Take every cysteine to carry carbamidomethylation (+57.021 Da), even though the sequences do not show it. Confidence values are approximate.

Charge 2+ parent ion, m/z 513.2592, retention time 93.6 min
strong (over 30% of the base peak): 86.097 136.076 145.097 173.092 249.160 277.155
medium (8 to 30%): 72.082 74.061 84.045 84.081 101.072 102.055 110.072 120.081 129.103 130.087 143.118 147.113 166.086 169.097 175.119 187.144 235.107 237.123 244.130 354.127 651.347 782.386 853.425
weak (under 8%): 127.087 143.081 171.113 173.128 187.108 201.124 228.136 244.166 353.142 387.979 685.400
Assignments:
175.119  y1 +R
651.347  y5
782.386  y6 +M
853.425  y7 +A
173.092  b2 +TA
244.130  b3 +A
74.061  a1
145.097  a2
143.081  internal AA
84.045  immonium E-H2O
86.097  immonium L/I
102.055  immonium E
120.081  immonium F
Proposed peptide: TAAMSELFR (confidence 0.99)
PTMs: none | Formula: C44H72N12O14S | Error: +2.6 ppm | Intensity explained: 44% | Bonds covered: 4 of 8 | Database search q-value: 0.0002 | Precursor neutral mass: 1024.504 Da

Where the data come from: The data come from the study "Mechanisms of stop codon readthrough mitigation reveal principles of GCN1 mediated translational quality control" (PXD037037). Species listed for the study: Caenorhabditis elegans and Homo sapiens. Digestion was done with trypsin. The fragmentation method was HCD, and the measurements were made on Q Exactive HF.